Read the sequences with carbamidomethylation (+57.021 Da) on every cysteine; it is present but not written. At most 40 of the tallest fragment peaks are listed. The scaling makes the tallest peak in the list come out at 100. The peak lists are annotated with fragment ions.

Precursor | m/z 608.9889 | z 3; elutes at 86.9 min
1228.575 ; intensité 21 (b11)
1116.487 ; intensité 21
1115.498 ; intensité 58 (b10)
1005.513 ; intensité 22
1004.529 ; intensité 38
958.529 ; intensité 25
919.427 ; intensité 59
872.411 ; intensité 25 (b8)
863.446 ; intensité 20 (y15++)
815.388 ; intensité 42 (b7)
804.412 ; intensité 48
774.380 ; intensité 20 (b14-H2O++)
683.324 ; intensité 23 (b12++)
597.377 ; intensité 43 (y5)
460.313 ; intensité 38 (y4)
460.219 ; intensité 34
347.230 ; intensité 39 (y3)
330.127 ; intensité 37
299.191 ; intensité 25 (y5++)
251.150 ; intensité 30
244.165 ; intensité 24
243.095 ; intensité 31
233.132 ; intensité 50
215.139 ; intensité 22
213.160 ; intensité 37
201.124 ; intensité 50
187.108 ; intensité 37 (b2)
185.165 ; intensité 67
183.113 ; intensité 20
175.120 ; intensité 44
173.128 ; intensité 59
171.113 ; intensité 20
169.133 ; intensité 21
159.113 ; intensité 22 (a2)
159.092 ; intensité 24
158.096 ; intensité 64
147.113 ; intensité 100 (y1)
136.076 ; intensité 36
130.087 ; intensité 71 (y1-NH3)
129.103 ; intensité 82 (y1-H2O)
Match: VSIRDEDGQDIHLSLK (confident)
Modifications: none
Molecular formula: C77H129N23O28
Precursor mass error: +3.9 ppm
Bonds covered: 9 of 15
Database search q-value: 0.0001
Protein match: Calponin-homology (CH) domain-containing protein (fln-1, U4PBJ9)
Species: Caenorhabditis elegans
Neutral mass: 1823.945 Da

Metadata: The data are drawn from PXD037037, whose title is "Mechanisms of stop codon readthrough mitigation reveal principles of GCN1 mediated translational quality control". The study covers Caenorhabditis elegans and Homo sapiens. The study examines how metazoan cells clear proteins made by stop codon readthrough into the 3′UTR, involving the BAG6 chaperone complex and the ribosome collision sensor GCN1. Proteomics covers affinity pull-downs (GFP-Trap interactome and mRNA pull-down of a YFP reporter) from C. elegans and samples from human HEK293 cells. Digestion protease: trypsin. MS2 spectra: HCD, acquired on Q Exactive HF.